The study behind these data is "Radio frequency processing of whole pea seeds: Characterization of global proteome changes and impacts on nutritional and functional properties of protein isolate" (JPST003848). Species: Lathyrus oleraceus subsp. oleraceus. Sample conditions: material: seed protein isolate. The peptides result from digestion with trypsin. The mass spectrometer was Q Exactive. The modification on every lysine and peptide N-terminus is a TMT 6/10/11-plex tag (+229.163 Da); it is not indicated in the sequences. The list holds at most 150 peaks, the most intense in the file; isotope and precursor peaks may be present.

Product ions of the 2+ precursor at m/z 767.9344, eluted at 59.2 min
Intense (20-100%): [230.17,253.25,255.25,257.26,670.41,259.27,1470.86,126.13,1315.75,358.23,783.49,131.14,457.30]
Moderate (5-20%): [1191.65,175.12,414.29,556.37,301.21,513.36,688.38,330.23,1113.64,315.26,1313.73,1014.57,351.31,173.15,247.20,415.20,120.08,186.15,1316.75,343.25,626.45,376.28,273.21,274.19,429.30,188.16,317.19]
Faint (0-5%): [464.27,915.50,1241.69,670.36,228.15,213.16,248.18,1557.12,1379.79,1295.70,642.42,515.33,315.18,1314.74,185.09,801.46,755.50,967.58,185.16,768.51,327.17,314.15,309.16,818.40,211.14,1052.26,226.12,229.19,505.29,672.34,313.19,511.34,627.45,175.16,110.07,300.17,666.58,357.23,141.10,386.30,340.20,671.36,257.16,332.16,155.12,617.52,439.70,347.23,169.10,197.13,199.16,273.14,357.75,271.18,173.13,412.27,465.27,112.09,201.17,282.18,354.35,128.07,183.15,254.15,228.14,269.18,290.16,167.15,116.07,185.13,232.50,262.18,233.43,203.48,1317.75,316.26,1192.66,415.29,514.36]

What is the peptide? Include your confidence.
{"QVVNIPSFM[Oxidation]VR": 0.99}

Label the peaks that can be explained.
175.12 is y1 +R; 274.19 is y2 +V; 358.23 is b1 +Q; 457.30 is b2 +V; 556.37 is b3 +V; 670.41 is b4 +N; 783.49 is b5 +I; 967.58 is b7 +PS; 257.16 is y2-NH3; 357.23 is y3-CH4SO; 688.38 is y6-CH4SO; 801.46 is y7-CH4SO; 915.50 is y8-CH4SO; 1014.57 is y9-CH4SO; 1113.64 is y10-CH4SO; 330.23 is a1; 429.30 is a2; 642.42 is a4; 755.50 is a5; 313.19 is VVN internal; 314.15 is PSF-H2O internal; 332.16 is PSF internal; 112.09 is R-NH3 immonium; 120.08 is F immonium; 230.17 is whole tag; 126.13 is tag reporter; 131.14 is tag reporter

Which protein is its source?
40S ribosomal protein S9-2 (KIW84_041682, A0A9D4XAX4, Pisum sativum), residues 294 to 304 (not unique: other genes encoding it, 2).

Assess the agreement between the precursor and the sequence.
The calculated m/z equals 767.9343; accordingly, the error equals +0.1 ppm.

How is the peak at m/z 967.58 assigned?
m/z 967.58 is due to b7, that is, the first 7 residues (QVVNIPS), charge 1+.